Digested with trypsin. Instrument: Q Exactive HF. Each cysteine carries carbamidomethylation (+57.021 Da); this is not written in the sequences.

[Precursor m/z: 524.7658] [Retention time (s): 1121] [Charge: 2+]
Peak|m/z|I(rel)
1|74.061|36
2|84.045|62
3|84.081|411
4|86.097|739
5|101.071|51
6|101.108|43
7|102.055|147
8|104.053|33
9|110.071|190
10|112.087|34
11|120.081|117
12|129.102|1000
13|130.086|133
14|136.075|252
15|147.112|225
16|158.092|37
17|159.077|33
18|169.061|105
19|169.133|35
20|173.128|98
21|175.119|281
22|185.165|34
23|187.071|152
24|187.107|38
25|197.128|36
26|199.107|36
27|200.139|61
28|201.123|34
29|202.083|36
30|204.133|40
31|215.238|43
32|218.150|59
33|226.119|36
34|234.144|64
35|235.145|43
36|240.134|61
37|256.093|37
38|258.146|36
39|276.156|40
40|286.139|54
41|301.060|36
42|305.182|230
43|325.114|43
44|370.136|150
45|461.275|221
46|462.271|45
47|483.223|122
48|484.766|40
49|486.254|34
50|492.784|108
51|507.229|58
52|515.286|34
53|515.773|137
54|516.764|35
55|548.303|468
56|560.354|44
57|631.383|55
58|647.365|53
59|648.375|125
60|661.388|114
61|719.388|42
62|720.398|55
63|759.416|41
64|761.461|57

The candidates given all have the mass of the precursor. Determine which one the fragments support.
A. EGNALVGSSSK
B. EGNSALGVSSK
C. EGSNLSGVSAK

C

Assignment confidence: 99%
Peak assignments: 147.112 -> y1 | 218.150 -> y2 | 305.182 -> y3 | 461.275 -> y5 | 548.303 -> y6 | 661.388 -> y7 | 187.071 -> b2 | 129.102 -> y1-H2O | 130.086 -> y1-NH3 | 200.139 -> y2-H2O | 201.123 -> y2-NH3 | 169.061 -> b2-H2O | 256.093 -> b3-H2O | 370.136 -> b4-H2O | 483.223 -> b5-H2O | 102.055 -> a1 | 159.077 -> a2 | 187.107 -> int(VS) | 202.083 -> int(SN) | 240.134 -> int(LSG-H2O) | 258.146 -> int(LSG) | 84.045 -> E-H2O immonium | 84.081 -> K-NH3 immonium | 86.097 -> L/I immonium | 101.108 -> K immonium